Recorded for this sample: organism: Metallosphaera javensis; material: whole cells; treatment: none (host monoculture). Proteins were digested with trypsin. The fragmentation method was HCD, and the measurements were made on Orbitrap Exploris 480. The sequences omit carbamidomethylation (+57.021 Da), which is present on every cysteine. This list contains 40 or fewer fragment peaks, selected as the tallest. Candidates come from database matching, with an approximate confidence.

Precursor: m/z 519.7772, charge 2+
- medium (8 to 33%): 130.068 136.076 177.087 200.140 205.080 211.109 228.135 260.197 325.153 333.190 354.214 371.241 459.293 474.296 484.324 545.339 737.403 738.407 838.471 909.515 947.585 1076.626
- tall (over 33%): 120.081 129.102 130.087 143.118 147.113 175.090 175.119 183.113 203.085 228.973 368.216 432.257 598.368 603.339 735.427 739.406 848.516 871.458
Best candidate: MAVFMAGAIK
Estimated confidence: near certain, 99%
Runners-up: none close
Mods: none | Error: -0.3 ppm | Share of listed intensity explained: 30% | Cleavages seen: 5 of 9 | Measured neutral mass: 1037.540 Da
Identified fragments: 147.11 = y1, 260.20 = y2, 459.29 = y5, 737.40 = y7, 203.09 = b2, 129.10 = y1-H2O, 130.09 = y1-NH3, 175.09 = a2, 120.08 = F immonium